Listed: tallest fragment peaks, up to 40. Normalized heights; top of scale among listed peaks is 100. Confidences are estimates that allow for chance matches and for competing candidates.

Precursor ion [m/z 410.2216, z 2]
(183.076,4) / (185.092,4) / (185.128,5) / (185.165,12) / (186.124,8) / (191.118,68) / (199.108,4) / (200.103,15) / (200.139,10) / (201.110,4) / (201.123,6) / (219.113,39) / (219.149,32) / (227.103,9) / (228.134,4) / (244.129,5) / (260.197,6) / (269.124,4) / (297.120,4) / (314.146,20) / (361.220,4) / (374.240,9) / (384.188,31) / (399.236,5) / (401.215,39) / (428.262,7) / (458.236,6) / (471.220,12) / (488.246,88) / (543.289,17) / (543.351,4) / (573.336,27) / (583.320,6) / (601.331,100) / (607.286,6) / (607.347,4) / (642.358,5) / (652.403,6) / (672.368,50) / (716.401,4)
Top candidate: FAISPER (0.99)
Cleavages seen: 4 of 6; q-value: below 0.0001; Taxon: Chlorobaculum tepidum; Stretches of unproven order: P5-R7
What each peak is: 185.092 internal SP | 185.128 internal AI | 191.118 a2+ | 199.108 internal PE-CO | 201.123 internal IS | 219.113 b2+ | 227.103 internal PE | 384.188 y3-NH3+ | 401.215 y3+ | 471.220 y4-NH3+ | 488.246 y4+ | 583.320 y5-H2O+ | 601.331 y5+ | 672.368 y6+

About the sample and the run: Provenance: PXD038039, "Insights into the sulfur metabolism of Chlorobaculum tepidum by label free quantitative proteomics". The sample was obtained from Chlorobaculum tepidum TLS. The enzyme used for digestion was trypsin. Peptide fragmentation: HCD.